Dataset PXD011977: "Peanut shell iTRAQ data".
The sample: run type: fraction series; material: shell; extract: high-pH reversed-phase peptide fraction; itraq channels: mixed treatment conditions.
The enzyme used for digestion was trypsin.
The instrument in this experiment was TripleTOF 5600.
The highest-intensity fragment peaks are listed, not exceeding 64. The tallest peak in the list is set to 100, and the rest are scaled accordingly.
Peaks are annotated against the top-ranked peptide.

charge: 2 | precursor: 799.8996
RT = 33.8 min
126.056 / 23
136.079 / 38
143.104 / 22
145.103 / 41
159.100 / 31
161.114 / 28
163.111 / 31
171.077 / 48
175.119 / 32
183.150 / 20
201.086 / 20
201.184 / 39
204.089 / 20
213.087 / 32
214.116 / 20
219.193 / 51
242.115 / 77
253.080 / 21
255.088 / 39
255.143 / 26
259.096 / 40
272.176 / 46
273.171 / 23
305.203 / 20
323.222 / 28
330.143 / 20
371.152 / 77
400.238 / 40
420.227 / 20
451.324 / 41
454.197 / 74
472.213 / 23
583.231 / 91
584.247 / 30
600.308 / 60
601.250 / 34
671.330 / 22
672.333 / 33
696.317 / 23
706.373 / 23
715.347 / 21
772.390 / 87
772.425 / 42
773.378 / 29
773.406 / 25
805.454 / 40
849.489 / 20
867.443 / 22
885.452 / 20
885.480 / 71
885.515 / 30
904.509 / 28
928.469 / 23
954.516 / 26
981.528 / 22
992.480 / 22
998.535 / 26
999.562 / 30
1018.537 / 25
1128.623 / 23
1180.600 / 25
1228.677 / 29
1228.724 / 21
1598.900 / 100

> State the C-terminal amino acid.
Arginine, R.

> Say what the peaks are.
171.077 b2 | 175.119 y1 | 201.086 AE internal | 214.116 a3 | 242.115 b3 | 255.143 y2-NH3 | 272.176 y2 | 371.152 b4 | 400.238 y3 | 454.197 b5-H2O | 472.213 b5 | 583.231 b6-H2O | 600.308 y5 | 601.250 b6 | 696.317 b7-H2O | 706.373 y13-NH3++ | 772.390 y7 | 885.480 y8 | 928.469 b9 | 981.528 y9-NH3 | 1228.677 y11

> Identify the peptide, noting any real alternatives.
(+42.01)-GAAETELLTAAEQPR (very high)

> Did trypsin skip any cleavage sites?
The peptide contains none.

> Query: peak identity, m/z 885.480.
At m/z 885.480 the ion is y8, which denotes the last 8 residues (LTAAEQPR), charge 1+.

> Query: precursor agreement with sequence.
Expected m/z 799.9047; deviation -6.3 ppm.

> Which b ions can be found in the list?
b2, b3, b4, b5, b6 and b9.